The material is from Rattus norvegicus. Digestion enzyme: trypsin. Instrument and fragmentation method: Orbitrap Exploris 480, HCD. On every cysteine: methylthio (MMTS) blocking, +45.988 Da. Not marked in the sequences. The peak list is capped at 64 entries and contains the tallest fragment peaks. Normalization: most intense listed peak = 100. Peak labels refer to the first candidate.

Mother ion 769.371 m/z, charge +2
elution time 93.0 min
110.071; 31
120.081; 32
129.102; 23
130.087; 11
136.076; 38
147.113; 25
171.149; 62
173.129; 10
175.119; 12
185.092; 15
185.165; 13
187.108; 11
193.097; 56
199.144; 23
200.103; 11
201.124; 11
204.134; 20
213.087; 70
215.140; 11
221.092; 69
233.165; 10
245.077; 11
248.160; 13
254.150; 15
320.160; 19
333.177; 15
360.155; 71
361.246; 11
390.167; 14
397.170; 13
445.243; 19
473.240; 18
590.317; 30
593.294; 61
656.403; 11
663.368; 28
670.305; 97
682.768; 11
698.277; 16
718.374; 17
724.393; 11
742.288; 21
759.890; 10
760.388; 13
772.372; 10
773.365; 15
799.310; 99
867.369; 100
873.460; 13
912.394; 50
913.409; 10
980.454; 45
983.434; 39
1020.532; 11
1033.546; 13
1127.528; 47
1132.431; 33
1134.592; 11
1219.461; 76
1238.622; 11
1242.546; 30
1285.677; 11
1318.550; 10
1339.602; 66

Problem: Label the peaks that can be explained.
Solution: [(147.113, "y1"), (248.160, "y2"), (361.246, "y3"), (590.317, "y6"), (718.374, "y7"), (867.369, "y8"), (980.454, "y9"), (1127.528, "y10"), (1242.546, "y11"), (1339.602, "y12"), (670.305, "y12++"), (199.144, "b2"), (129.102, "y1-H2O"), (130.087, "y1-NH3"), (171.149, "a2"), (360.155, "internal PDF"), (473.240, "internal PDFI"), (120.081, "immonium F")]

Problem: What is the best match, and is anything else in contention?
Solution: VVPDFICQGGDITK
P(correct): 99%
Looks chimeric with: GYVSCALGCPYEGK/2 at m/z 769.81, with y2 204.134, b2 221.092, b3 320.160, y3 333.177, y5 593.294, y6 742.288, y7 799.310, y8 912.394, y9 983.434, y10 1132.431, y11 1219.461